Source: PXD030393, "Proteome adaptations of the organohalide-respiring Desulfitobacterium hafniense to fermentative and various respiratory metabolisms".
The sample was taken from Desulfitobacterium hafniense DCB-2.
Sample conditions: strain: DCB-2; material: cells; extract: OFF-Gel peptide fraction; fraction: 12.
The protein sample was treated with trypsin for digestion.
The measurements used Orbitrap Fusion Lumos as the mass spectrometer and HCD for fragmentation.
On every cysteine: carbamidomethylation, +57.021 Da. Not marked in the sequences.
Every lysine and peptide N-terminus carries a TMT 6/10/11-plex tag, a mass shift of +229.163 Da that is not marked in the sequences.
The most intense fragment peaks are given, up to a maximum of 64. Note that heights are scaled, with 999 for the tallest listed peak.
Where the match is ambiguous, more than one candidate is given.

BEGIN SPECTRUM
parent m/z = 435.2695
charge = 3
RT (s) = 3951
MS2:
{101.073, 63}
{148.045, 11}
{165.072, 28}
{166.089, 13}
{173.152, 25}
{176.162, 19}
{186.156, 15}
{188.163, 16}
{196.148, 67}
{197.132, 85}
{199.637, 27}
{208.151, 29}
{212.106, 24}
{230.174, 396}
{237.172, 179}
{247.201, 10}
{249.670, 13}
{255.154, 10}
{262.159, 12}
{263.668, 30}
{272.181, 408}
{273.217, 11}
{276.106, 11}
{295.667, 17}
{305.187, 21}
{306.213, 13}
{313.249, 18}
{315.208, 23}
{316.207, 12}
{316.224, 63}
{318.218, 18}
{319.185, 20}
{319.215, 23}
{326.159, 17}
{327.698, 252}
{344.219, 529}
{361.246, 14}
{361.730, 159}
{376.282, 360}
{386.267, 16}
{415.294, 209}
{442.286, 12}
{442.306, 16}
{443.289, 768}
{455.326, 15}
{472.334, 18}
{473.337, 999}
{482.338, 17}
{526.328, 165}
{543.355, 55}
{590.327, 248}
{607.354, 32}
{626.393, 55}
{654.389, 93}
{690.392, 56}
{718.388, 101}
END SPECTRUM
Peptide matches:
- NVM[+15.9949]QIPK	99%
Mods: oxidation on M3 | Error: +10.1 ppm | Source protein: Large ribosomal subunit protein uL5 (rplE, B8G1X8) | Protein positions: 24-30 | Precursor neutral mass: 1302.787 Da | Order not shown by the fragments: none
Assigned peaks:
473.337: y2
443.289: b2
344.219: b1
230.174: tag ion
376.282: y1
590.327: b3
415.294: a2
237.172: y2++
526.328: b3-CH4SO
718.388: b4
654.389: b4-CH4SO
101.073: immonium Q
316.224: a1
690.392: a4
455.326: y2-H2O
276.106: int. M[+15.9949]Q